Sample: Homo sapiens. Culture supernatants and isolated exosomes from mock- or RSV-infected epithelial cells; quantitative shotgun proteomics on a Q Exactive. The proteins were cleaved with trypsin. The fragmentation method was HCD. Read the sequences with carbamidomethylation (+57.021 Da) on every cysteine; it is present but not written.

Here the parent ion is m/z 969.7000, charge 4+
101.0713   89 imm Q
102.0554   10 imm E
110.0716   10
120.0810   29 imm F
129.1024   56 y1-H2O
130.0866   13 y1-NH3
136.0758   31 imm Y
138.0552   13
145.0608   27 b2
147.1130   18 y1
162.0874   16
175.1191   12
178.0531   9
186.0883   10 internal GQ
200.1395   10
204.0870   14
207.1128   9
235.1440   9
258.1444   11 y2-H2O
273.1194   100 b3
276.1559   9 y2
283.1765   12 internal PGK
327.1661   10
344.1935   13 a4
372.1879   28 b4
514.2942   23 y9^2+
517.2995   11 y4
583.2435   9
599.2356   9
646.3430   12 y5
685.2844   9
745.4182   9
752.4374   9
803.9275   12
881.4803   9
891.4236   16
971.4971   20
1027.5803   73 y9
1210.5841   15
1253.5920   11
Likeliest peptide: SGQVYSFGCNDEGALGRDTSVEGSEM[+15.9949]VPGKVELQEK
Probability correct: 0.90
Modified residues: oxidation on M26
Formula: C161H255N45O62S2
Bonds covered: 8 of 35
Observed mass: 3874.771 Da